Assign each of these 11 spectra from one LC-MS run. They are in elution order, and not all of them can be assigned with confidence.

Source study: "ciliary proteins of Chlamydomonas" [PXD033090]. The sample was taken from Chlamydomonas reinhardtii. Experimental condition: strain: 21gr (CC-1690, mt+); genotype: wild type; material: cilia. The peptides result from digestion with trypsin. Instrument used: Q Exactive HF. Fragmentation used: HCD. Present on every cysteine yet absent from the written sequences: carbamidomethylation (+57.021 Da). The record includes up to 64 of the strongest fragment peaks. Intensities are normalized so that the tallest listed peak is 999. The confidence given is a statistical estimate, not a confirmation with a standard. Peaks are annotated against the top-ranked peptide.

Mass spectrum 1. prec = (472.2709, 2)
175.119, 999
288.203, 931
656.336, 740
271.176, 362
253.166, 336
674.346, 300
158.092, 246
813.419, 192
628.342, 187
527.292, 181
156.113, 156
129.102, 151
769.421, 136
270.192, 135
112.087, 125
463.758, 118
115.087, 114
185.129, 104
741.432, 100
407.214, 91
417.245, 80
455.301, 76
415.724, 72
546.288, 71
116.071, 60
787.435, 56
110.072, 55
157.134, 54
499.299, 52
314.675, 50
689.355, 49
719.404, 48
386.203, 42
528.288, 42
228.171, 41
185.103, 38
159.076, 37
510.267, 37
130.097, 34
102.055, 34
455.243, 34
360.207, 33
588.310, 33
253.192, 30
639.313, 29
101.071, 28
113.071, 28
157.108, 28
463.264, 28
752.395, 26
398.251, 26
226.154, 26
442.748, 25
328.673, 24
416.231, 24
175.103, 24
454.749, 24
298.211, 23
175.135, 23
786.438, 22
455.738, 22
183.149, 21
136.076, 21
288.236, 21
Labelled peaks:
y_1 175.12
y_2 288.20
y_3 417.25
y_4 546.29
y_5 674.35
y_6 2+ 415.72
b_2 270.19
b_3 398.25
b_4 527.29
b_5 656.34
b_5 2+ 328.67
b_6 769.42
y_1-H2O 157.11
y_1-NH3 158.09
y_2-NH3 271.18
y_6-NH3 813.42
y_6-NH3 2+ 407.21
b_2-NH3 253.17
b_4-NH3 510.27
b_5-NH3 639.31
b_6-NH3 752.40
a_4 499.30
a_5 628.34
parent-H2O 2+ 463.26
parent-NH3 2+ 463.76
immonium Q 101.07
immonium E 102.06
immonium R-NH3 112.09
Suggested sequence: IRQEELR
Probability correct: 80%
Other candidates: RLQEELR (confidence 5%); anything else (confidence 15%)

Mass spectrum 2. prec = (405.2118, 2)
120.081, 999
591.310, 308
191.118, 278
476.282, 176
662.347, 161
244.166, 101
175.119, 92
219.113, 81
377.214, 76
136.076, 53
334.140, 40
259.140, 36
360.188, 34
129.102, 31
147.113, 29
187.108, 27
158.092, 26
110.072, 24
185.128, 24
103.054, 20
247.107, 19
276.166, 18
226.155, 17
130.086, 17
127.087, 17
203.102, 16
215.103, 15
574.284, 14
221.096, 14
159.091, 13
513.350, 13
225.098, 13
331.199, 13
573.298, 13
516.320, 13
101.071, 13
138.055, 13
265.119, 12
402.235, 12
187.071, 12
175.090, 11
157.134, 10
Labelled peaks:
y_1 175.12
y_2 276.17
y_3 377.21
y_4 476.28
y_5 591.31
y_6 662.35
b_2 219.11
b_3 334.14
y_1-NH3 158.09
y_2-NH3 259.14
y_3-NH3 360.19
y_5-H2O 573.30
y_5-NH3 574.28
a_2 191.12
int(AD) 187.07
int(DV-CO) 187.11
int(TT) 203.10
int(DV) 215.10
immonium F 120.08
Suggested sequence: FADVTTR
Probability correct: 99%
Modified residues: none | Molecular formula: C35H56N10O12 | Residues whose order the peaks leave open: none

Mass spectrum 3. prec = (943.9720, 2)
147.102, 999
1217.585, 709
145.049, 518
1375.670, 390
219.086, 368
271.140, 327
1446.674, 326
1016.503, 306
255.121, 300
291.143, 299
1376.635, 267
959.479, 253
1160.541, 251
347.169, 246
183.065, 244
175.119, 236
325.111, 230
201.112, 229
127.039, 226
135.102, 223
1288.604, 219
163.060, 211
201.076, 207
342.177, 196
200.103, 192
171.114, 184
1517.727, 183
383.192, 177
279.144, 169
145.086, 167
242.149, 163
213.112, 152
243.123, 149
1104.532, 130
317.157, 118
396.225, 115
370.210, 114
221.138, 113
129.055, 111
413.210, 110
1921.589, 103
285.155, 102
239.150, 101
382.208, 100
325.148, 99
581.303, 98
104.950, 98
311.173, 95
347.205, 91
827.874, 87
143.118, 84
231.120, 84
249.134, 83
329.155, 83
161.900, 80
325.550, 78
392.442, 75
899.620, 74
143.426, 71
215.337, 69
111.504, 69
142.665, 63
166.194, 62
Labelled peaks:
y_1 175.12
y_3 347.21
y_11 959.48
y_12 1016.50
y_15 1217.59
y_16 1288.60
y_17 1375.67
y_18 1446.67
y_19 1517.73
b_2 171.11
b_3 242.15
b_4 370.21
b_7-H2O 581.30
a_2 143.12
int(AAQ) 271.14
int(AAQA) 342.18
Suggested sequence: VAAQAASAGGSGPGGGSGSLTAR
Probability correct: 99%
Modified residues: none | Molecular formula: C75H127N27O30 | Source protein: Uncharacterized protein (CHLRE_13g562100v5, A0A2K3CZ02) | Residues whose order the peaks leave open: V1-A2, G9-S11, P13-L20, T21-A22

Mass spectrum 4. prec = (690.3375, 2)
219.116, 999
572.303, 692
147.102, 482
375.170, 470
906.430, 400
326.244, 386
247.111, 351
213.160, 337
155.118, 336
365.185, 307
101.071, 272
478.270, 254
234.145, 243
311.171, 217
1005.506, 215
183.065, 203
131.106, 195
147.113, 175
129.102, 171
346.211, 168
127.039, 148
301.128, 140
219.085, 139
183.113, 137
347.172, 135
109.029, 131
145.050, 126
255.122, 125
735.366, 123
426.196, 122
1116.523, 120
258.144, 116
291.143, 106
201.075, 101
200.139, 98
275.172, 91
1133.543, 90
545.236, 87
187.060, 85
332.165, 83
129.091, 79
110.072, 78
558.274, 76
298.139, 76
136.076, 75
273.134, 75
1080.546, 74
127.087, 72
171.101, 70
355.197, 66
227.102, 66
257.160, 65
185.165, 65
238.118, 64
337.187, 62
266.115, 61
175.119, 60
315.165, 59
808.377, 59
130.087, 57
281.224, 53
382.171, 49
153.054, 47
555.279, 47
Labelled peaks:
y_1 147.11
y_2 275.17
y_3 346.21
y_5 572.30
y_6 735.37
y_8 906.43
y_9 1005.51
b_2 247.11
b_3 375.17
y_1-H2O 129.10
y_1-NH3 130.09
y_2-H2O 257.16
y_2-NH3 258.14
y_5-NH3 555.28
y_10-NH3 1116.52
y_10-H2O 2+ 558.27
b_2-CH4SO 183.11
b_3-CH4SO 311.17
a_2 219.12
a_3 347.17
int(PE) 227.10
int(PEA) 298.14
int(PEAQ) 426.20
immonium Q 101.07
immonium Y 136.08
Suggested sequence: M[+15.9949]VQVGNYPEAQK
Probability correct: 99%
Modified residues: oxidation on M1 | Molecular formula: C59H94N16O20S | Residues whose order the peaks leave open: M1-V2, G5-N6, P8-E9

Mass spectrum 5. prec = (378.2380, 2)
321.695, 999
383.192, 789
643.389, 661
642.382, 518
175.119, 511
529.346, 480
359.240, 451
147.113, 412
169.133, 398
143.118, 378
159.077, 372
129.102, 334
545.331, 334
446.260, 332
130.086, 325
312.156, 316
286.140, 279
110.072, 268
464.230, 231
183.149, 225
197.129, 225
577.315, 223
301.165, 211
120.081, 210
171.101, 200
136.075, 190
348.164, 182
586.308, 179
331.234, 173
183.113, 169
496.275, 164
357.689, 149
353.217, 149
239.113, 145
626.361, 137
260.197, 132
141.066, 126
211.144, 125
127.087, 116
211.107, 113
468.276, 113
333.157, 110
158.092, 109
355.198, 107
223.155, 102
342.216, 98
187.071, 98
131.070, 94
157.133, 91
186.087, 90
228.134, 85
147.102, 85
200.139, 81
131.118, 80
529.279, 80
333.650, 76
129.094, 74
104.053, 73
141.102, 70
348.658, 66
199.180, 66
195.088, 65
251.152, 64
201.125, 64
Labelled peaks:
y_1 147.11
y_2 260.20
y_3 331.23
y_4 446.26
y_5 545.33
y_6 642.38
y_6 2+ 321.70
b_2 211.14
b_5 496.28
y_1-H2O 129.10
y_1-NH3 130.09
a_2 183.15
int(VDA) 286.14
int(PVD) 312.16
int(PVDA) 383.19
Suggested sequence: LPVDAIK
Probability correct: 99%
Modified residues: none | Molecular formula: C35H62N8O10 | Source protein: Ysc84 actin-binding domain-containing protein (CHLRE_03g156250v5, A0A2K3DW14) | Residues whose order the peaks leave open: none

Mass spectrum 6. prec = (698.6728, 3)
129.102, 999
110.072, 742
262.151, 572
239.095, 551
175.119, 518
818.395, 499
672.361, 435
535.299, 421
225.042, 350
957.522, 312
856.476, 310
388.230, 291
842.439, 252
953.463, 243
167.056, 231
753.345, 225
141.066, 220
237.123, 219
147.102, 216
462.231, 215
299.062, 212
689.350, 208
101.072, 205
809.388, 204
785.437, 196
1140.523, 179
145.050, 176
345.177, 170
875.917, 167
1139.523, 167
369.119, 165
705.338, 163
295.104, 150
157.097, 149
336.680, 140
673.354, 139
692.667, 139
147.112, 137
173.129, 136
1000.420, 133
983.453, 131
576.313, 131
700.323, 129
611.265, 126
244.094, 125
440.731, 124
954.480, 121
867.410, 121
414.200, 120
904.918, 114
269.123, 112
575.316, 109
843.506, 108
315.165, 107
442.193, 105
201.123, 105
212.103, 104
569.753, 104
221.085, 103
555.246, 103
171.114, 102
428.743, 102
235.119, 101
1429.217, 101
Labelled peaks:
y_1 175.12
y_4 388.23
y_5 535.30
y_6 672.36
y_6 2+ 336.68
y_7 785.44
y_8 856.48
y_8 2+ 428.74
y_9 957.52
y_11 2+ 576.31
y_13 2+ 705.34
y_15 2+ 818.40
y_18 2+ 983.45
b_3 345.18
b_9 1000.42
y_15-H2O 2+ 809.39
b_4-NH3 442.19
parent-H2O 3+ 692.67
immonium H 110.07
Suggested sequence: KSENPEEEGHTALHFAAAR
Probability correct: 99%
Modified residues: none | Molecular formula: C89H136N28O31 | Source protein: Flagellar associated protein (CHLRE_14g614850v5, A0A2K3CXH6) | Residues whose order the peaks leave open: S2-E3, P5-E6

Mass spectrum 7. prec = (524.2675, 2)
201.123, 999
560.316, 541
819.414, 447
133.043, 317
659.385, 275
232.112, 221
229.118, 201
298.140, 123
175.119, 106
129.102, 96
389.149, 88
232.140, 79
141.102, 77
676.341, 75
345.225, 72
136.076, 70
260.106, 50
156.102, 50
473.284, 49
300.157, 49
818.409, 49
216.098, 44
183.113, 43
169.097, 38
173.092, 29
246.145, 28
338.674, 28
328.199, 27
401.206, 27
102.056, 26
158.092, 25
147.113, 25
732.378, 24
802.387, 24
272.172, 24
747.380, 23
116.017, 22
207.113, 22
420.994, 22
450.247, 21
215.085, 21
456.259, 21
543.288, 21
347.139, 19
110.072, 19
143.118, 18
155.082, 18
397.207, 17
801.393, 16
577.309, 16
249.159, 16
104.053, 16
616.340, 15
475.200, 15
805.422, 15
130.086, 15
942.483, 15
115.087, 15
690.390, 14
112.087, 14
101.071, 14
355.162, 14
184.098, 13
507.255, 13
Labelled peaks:
y_1 175.12
y_2 232.14
y_3 345.23
y_4 473.28
y_5 560.32
y_6 659.39
y_7 819.41
b_2 229.12
b_3 389.15
y_1-NH3 158.09
y_3-NH3 328.20
y_4-NH3 456.26
y_5-NH3 543.29
y_7-NH3 802.39
y_7-H2O 2+ 401.21
a_2 201.12
int(SQ) 216.10
int(CV-CO) 232.11
int(CV) 260.11
int(CVS) 347.14
int(CVSQ) 475.20
immonium Q 101.07
immonium R-NH3 112.09
immonium C(cam) 133.04
Suggested sequence: DICVSQLGR
Probability correct: 99%
Modified residues: only the fixed ones | Molecular formula: C42H74N14O15S | Source protein: AAA+ ATPase domain-containing protein (CHLRE_17g747247v5, A0A2K3CS49) | Residues whose order the peaks leave open: D1-I2

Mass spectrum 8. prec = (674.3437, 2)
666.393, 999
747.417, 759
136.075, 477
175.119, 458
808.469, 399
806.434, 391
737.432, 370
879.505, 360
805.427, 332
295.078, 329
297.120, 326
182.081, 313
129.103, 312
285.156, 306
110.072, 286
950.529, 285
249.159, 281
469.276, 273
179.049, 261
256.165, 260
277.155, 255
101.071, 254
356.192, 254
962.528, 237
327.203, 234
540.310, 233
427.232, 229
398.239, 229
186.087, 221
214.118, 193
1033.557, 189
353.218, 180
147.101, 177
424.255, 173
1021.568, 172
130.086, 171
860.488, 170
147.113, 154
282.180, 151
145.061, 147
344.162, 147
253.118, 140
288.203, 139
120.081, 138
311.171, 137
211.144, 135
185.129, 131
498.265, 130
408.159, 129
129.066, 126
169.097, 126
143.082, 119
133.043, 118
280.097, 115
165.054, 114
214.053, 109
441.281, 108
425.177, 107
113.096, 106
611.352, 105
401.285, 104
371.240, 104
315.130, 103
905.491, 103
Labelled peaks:
y_1 175.12
y_2 288.20
y_3 401.29
y_6 747.42
b_2 145.06
immonium C(cam) 133.04
Suggested sequence: GSNDNISCVIIR
Probability correct: 90%
Modified residues: only the fixed ones | Molecular formula: C54H94N18O20S | Source protein: protein-serine/threonine phosphatase (CHLRE_12g529150v5, A0A2K3D4N8) | Residues whose order the peaks leave open: G1-S2, N3-I6, S7-V9
Apparently also in the isolation window: AALAAAAAAPPTPVR [z=2] - b_2 143.08, b_3 256.17, b_4 327.20, y_3 371.24, b_5 398.24, b_6 469.28, b_7 540.31, b_8 611.35, y_6 666.39, y_7 737.43, y_8 808.47, y_9 879.51

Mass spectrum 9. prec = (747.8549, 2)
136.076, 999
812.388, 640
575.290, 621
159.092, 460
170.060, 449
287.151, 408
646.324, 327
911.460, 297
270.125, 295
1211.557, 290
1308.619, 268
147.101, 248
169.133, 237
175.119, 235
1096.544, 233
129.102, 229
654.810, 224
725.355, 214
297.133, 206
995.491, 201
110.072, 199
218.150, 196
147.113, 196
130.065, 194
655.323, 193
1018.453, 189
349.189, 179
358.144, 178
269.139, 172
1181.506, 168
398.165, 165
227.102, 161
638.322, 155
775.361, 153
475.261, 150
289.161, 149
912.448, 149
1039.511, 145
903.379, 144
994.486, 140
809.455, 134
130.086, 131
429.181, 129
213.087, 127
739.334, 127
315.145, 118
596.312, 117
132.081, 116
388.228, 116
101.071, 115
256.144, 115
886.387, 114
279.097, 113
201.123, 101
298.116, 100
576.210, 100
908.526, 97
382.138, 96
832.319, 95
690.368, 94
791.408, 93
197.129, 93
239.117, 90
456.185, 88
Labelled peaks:
y_1 175.12
y_3 289.16
y_4 388.23
y_5 475.26
y_6 638.32
y_7 725.36
y_8 812.39
y_9 911.46
y_10 1039.51
y_11 1096.54
y_12 1211.56
y_13 1308.62
y_13 2+ 654.81
b_4 456.19
a_2 256.14
parent-NH3 2+ 739.33
int(PDGQ) 398.17
immonium Q 101.07
immonium Y 136.08
immonium W 159.09
Suggested sequence: WPDGQVSSYSVGGR
Probability correct: 99%
Modified residues: none | Molecular formula: C65H95N19O22 | Source protein: Uncharacterized protein (CHLRE_16g654800v5, A0A2K3CT47) | Residues whose order the peaks leave open: none
Apparently also in the isolation window: QWYDQEAPEMAK [z=2] - y_1 147.11, y_2 218.15, b_2 315.15, y_3 349.19, y_6 646.32, y_7 775.36, y_9 1018.45, y_10 1181.51

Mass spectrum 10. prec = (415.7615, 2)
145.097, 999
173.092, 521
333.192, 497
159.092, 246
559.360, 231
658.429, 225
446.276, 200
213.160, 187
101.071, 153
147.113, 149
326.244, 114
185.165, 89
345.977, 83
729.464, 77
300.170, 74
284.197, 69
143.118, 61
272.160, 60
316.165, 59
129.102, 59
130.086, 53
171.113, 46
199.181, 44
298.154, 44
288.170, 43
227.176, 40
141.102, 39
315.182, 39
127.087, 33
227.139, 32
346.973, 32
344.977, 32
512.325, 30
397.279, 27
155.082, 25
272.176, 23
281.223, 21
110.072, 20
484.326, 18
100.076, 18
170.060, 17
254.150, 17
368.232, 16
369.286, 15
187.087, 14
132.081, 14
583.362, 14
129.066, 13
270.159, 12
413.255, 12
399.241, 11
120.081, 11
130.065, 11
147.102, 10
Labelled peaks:
y_1 147.11
y_2 333.19
y_3 446.28
y_4 559.36
y_5 658.43
y_6 729.46
b_2 173.09
b_3 272.16
y_1-H2O 129.10
y_1-NH3 130.09
y_2-H2O 315.18
y_2-NH3 316.17
b_2-H2O 155.08
b_3-H2O 254.15
a_2 145.10
int(AV-CO) 143.12
int(AV) 171.11
int(VL-CO) 185.17
int(LL-CO) 199.18
int(VL) 213.16
int(LL) 227.18
int(LW-CO) 272.18
int(AVL) 284.20
int(LW) 300.17
int(VLL) 326.24
int(AVLL) 397.28
int(LLW) 413.26
int(VLLW) 512.33
immonium W 159.09
Suggested sequence: TAVLLWK
Probability correct: 99%
Modified residues: none | Molecular formula: C41H67N9O9 | Source protein: Dynein light chain (LC10, A8J5C4) | Residues whose order the peaks leave open: none

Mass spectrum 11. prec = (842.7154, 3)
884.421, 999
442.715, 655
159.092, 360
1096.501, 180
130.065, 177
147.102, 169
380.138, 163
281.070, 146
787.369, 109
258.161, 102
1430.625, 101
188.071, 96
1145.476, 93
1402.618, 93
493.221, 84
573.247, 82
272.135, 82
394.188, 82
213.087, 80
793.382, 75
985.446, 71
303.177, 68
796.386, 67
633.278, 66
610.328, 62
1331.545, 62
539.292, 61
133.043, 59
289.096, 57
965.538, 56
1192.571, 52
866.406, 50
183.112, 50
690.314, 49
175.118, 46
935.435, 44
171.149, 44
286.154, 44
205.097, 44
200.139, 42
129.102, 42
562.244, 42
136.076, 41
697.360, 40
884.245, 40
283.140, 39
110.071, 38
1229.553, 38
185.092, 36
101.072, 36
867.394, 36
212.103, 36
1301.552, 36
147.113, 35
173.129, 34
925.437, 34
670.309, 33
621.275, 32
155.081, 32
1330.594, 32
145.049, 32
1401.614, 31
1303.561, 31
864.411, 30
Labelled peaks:
y_1 175.12
y_2 303.18
y_6 690.31
y_7 787.37
y_7 2+ 394.19
y_8 884.42
y_8 2+ 442.72
y_10 1096.50
b_2 272.14
b_5 539.29
b_6 610.33
b_7 697.36
b_9 985.45
b_9 2+ 493.22
b_10 1145.48
b_10 2+ 573.25
b_11 1331.55
b_12 1430.63
y_2-NH3 286.15
y_8-H2O 866.41
y_8-NH3 867.39
b_4-NH3 2+ 205.10
a_11 1303.56
int(PG) 155.08
int(DP-CO) 185.09
int(DP) 213.09
int(CQ) 289.10
immonium Q 101.07
immonium C(cam) 133.04
immonium W 159.09
Suggested sequence: RDPGLASCQCWVPDPPGSNEQR
Probability correct: 99%
Modified residues: only the fixed ones | Molecular formula: C104H160N34O36S2 | Source protein: Uncharacterized protein (CHLRE_04g217914v5, A0A2K3DTF4) | Residues whose order the peaks leave open: R1-D2, P3-L5, C8-Q9, P13-D14, G17-E20